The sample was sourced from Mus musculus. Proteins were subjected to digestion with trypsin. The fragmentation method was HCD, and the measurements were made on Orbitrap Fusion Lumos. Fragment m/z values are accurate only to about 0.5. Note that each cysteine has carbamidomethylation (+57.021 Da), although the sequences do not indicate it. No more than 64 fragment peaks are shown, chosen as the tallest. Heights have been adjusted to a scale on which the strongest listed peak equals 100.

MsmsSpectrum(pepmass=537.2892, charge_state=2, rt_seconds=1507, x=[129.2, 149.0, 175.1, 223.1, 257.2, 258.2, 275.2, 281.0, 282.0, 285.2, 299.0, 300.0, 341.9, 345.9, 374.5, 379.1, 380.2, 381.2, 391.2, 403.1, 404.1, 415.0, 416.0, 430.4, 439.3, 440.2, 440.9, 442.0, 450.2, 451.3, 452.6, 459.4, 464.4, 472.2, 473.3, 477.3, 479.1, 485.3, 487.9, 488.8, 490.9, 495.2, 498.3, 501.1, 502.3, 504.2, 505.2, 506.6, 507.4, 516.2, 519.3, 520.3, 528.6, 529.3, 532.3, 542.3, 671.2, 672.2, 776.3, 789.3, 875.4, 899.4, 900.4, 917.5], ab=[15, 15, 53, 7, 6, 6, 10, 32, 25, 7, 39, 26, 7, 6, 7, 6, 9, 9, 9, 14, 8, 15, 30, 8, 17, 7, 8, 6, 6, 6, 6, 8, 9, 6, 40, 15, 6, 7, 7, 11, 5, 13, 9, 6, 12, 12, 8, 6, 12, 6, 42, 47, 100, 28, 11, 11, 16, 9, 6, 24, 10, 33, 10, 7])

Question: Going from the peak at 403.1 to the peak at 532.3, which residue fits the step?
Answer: The interval measures 129.2 and matches glutamate (E), residue mass 129.0.

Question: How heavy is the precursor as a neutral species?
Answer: First m/z − 1.00728, then × 2: 1072.564 Da.

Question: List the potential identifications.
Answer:
1. KRQEEVER, probability 0.95

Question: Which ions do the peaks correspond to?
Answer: {"175.1": "y1", "403.1": "y3", "532.3": "y4", "789.3": "y6", "473.3": "y7 2+", "285.2": "b2", "542.3": "b4", "671.2": "b5", "899.4": "b7", "257.2": "a2", "528.6": "precursor-H2O 2+", "672.2": "b5 isotope", "900.4": "b7 isotope"}

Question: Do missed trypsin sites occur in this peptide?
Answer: Cleavage was missed after K1 and R2, for a total of 2.

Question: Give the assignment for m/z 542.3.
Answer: The annotation at m/z 542.3 is b4, which stands for the first 4 residues (KRQE), charge 1+.

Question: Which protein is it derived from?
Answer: Cell division cycle and apoptosis regulator protein 1 (Ccar1, Q8CH18), residues 704 to 711.

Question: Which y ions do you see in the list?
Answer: y1, y3, y4, y6 and y7.